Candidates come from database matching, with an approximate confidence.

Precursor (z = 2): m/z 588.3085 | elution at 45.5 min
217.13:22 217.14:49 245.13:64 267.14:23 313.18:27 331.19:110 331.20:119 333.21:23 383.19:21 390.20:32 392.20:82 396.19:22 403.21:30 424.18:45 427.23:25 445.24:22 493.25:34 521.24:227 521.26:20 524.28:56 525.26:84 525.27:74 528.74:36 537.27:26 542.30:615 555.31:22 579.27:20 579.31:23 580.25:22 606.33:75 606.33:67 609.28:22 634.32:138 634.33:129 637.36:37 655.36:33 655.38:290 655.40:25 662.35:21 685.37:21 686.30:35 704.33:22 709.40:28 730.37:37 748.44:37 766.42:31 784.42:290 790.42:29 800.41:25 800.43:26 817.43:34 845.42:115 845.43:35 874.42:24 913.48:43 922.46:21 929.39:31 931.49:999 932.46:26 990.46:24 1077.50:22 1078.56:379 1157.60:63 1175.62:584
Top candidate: PFFELPNPSK
Reliability: 99%
Modifications: none | Molecular formula: C57H82N12O15 | Calculated monoisotopic mass: 1174.6023 Da | Share of listed intensity explained: 77% | Bonds covered: 7 of 9 | Measured neutral mass: 1174.602 Da | Termini: one end was not made by the enzyme | Order taken from the database: P8-K10
Identified fragments: y8 = 931.49, y5 = 542.30, parent = 1175.62, y9 = 1078.56, y7 = 784.42, y6 = 655.38, b4 = 521.24, b5 = 634.32, y3 = 331.20, b7 = 845.42, b3 = 392.20, y5-NH3 = 525.27, a5 = 606.33, b2 = 245.13, y5-H2O = 524.28, y8-H2O = 913.48, y6-H2O = 637.36, a4 = 493.25, a7 = 817.43, internal FEL = 390.20, y7-H2O = 766.42, y3-H2O = 313.18, y4-H2O = 427.23, parent-H2O++ = 579.31, internal PNPS = 396.19, a2 = 217.13, y4 = 445.24

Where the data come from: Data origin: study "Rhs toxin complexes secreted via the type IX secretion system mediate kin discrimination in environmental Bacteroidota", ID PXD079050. In terms of species, the sample is from Chryseobacterium nematophagum. Sample details: material: culture supernatant (secreted proteins); time: overnight culture; extract: TCA precipitation. Protease for the digest: trypsin. Measured on timsTOF HT.